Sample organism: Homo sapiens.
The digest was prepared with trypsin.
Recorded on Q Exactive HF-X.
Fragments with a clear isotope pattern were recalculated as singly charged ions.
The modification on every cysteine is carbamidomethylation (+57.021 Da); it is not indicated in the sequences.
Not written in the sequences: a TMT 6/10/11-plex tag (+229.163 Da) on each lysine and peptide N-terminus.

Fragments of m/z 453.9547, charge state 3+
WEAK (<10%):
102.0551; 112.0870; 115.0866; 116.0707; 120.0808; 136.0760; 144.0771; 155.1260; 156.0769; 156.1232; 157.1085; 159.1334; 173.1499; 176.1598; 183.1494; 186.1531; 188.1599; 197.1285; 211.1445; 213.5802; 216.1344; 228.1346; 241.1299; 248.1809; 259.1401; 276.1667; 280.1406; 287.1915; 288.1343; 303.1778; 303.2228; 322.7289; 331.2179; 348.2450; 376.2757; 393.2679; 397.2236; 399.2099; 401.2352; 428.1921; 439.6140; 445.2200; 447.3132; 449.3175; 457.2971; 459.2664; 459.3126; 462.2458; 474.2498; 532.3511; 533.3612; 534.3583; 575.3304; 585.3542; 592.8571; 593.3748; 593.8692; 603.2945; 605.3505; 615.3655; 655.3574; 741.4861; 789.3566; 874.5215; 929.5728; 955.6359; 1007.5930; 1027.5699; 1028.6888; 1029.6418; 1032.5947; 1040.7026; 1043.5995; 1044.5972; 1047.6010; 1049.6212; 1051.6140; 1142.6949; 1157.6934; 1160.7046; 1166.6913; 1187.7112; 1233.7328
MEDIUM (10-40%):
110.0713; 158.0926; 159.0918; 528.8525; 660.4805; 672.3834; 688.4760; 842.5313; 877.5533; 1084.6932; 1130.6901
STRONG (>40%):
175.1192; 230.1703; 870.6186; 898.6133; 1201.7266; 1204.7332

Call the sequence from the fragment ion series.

The precursor sits at m/z 453.9547 with charge 3+, so the neutral mass is 1358.842 Da.

The y series is read from the C-terminus and starts from water plus a proton (19.018):
y1 175.1192: +156.1014 = R
y2 276.1667: +101.0475 = T
y3 462.2458: +186.0791 = W
y4 575.3304: +113.0846 = L/I
y5 672.3834: +97.0530 = P
y6 1029.6418: +357.2584 = K(+229.16)
Mass difference, last y ion to MH+: 330.21 = T with the terminal +229.16

b ions in order from the N-terminus, measured from a proton (1.007):
b1 331.2179: +330.2106 = T with the terminal +229.16
b2 688.4760: +357.2581 = K(+229.16)
b4 898.6133: +210.1373 = perhaps L/I + P (order unknown)
b5 1084.6932: +186.0799 = W
Delta mass, final b ion to full peptide (MH+ minus water): 257.15 = perhaps R + T (order unknown)

The spectrum matches TKPIWTR, whose calculated mass is 1358.844 Da. The masses do not tell L from I, so that choice is not read from the ladders.

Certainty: 99%
Annotated peaks: 112.0870 imm(R-NH3) | 157.1085 y1-H2O | 158.0926 y1-NH3 | 159.0918 imm(W) | 175.1192 y1 | 230.1703 intact tag | 259.1401 y2-NH3 | 276.1667 y2 | 303.2228 a1 | 331.2179 b1 | 393.2679 b3^2 | 397.2236 PIW internal | 445.2200 y3-NH3 | 462.2458 y3 | 575.3304 y4 | 593.3748 b6^2 | 655.3574 y5-NH3 | 660.4805 a2 | 672.3834 y5 | 688.4760 b2 | 870.6186 a4 | 898.6133 b4 | 1029.6418 y6 | 1084.6932 b5